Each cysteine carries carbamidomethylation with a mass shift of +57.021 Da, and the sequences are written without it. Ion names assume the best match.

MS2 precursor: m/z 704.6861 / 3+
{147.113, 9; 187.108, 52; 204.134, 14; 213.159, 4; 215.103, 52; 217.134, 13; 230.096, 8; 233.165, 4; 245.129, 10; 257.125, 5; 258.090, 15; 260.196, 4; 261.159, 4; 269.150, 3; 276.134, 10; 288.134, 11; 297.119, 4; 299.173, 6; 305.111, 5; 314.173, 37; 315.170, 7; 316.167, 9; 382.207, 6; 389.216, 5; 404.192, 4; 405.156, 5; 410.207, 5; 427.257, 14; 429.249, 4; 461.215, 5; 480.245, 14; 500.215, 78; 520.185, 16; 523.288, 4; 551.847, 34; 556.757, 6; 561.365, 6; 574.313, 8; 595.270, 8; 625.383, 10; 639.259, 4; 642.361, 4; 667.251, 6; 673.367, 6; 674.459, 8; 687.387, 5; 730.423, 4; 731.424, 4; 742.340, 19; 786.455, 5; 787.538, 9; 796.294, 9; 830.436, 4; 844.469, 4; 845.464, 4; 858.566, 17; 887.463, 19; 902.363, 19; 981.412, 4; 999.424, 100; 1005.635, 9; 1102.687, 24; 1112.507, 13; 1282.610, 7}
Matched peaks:
147.113 y1 +K
204.134 y2 +G
480.245 y4 +FE
595.270 y5 +D
742.340 y6 +F
902.363 y7 +C
999.424 y8 +P
500.215 y8(2+)
1112.507 y9 +L
556.757 y9(2+)
1282.610 y11 +GL
215.103 b2 +DV
314.173 b3 +V
427.257 b4 +L
830.436 b7 +FQQ
887.463 b8 +G
981.412 y8-H2O
187.108 a2
213.159 internal VL
230.096 internal PC-CO
233.165 internal LF-CO
257.125 internal QQ
258.090 internal PC
261.159 internal LF
276.134 internal FQ
299.173 internal QGL
389.216 internal LFQ
404.192 internal FQQ
405.156 internal PCF
461.215 internal FQQG
520.185 internal PCFD
667.251 internal PCFDF
796.294 internal PCFDFE
Proposed sequence: DVVLFQQGLLPCFDFEGK
Conf.: 0.99
Formula: C98H146N22O28S; Precursor mass error: -1.6 ppm; Matched intensity: 70%; Bond coverage: 13 of 17; From protein: UDP-N-acetylglucosamine diphosphorylase (PSYICH_LOCUS107, A0A9P0CA59); Location: 190-207; Measured neutral mass: 2111.036 Da
Another precursor seems to contribute: ASFPFALLTSILK, 2+, precursor 704.42. Ions: y2 260.196, y5 561.365, y8 858.566, y9 1005.635, y10 1102.687

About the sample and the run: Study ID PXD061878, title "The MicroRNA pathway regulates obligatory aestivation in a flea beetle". Species: Psylliodes chrysocephalus. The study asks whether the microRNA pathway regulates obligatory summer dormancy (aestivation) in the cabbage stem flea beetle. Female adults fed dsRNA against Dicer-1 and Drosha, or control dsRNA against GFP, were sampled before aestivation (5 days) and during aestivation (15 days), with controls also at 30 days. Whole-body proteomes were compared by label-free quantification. Recorded for this sample: material: whole body, adult females (pool of 4). Proteins were subjected to digestion with trypsin. Which instrument and fragmentation? Q Exactive and HCD.